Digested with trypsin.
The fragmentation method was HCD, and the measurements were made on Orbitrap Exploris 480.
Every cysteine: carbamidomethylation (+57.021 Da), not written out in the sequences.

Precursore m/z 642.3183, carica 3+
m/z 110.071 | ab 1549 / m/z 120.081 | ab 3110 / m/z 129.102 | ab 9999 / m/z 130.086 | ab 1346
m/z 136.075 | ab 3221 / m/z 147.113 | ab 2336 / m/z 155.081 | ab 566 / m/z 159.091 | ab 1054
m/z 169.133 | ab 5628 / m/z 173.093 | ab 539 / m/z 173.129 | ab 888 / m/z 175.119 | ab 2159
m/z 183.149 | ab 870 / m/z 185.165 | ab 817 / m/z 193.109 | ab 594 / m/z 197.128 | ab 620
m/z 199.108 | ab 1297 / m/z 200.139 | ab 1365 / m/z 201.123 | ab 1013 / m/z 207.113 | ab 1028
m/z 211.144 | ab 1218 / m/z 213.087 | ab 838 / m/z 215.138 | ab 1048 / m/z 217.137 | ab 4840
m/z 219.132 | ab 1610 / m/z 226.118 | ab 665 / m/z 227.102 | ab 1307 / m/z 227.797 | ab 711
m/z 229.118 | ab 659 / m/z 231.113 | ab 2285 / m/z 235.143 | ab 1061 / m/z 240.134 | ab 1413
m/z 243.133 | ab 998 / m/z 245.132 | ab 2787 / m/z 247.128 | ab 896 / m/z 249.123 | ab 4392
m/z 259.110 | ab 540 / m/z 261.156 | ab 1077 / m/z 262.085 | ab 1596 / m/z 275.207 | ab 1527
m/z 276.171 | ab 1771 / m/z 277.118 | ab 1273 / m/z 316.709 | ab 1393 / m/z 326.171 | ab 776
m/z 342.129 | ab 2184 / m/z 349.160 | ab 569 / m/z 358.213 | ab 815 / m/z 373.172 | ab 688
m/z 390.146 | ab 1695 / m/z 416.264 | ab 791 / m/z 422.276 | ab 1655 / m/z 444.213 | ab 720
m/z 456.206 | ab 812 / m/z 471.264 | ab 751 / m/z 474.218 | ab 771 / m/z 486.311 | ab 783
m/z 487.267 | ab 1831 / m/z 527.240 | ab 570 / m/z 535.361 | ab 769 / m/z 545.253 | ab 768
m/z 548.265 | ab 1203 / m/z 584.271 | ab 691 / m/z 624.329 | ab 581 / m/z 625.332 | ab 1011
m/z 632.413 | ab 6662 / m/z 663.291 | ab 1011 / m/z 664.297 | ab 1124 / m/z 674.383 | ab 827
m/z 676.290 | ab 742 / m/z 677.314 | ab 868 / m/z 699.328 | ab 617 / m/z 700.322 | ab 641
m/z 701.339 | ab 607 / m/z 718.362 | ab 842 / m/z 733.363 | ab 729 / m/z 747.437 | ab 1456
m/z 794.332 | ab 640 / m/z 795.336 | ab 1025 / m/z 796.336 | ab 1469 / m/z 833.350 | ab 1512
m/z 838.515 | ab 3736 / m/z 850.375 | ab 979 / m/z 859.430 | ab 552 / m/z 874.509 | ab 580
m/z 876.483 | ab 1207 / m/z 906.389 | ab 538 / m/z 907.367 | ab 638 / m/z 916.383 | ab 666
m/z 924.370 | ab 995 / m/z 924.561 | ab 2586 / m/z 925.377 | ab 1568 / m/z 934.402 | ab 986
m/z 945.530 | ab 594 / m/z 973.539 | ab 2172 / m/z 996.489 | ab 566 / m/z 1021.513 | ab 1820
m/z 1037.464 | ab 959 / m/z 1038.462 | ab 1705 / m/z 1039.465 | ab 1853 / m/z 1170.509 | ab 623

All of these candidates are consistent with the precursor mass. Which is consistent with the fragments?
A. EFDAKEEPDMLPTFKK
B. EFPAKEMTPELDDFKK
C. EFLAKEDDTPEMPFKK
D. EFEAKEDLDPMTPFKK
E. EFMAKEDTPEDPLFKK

Select E (EFMAKEDTPEDPLFKK). Matched ions (b and y): 4 for A, 4 for B, 4 for C, 4 for D and 11 for E.

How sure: 0.99
Annotated peaks:
mz,ion
120.081,F immonium
129.102,y1-H2O
130.086,y1-NH3
147.113,y1
249.123,a2
259.110,b2-H2O
275.207,y2
277.118,b2
316.709,y5²⁺
326.171,internal DPL
342.129,internal PED
373.172,internal KED
390.146,b3-H2O
422.276,y3
474.218,internal KEDT
487.267,y8²⁺
535.361,y4
632.413,y5
747.437,y6
833.350,b7-H2O
876.483,y7
934.402,b8-H2O
973.539,y8
Probably mixed in: LMIEMDGTENK, charge 2, m/z 640.80; its peaks: b2 245.132, y2 261.156, b3 358.213, y5 548.265, y6 663.291, y7 794.332